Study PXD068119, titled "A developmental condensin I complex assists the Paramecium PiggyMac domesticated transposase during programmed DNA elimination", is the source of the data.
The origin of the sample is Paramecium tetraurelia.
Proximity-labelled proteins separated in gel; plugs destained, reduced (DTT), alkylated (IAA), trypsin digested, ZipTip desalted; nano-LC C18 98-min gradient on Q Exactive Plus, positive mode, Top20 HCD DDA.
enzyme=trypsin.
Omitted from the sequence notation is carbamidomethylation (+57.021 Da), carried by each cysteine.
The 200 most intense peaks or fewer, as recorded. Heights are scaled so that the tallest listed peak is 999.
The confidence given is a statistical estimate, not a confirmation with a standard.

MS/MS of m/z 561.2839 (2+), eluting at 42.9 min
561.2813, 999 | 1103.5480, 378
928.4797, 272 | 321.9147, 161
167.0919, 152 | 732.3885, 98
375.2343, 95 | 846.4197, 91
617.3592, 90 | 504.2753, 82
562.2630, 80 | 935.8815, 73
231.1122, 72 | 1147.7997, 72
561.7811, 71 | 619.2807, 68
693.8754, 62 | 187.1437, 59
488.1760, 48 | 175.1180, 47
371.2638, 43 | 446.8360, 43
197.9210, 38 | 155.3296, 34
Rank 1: QFNDLESIR 99%
Modifications: none | Formula: C48H76N14O17 | Error: +1.7 ppm | Explained intensity: 50% | Cleavages seen: 6 of 8 | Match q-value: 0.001 | Measured neutral mass: 1120.553 Da
Peak annotations: parent++ = 561.2813 | y6+ = 732.3885 | y3+ = 375.2343 | y7+ = 846.4197 | y5+ = 617.3592 | y4+ = 504.2753 | parent++ iso1 = 561.7811 | b4-NH3+ = 488.1760 | y1+ = 175.1180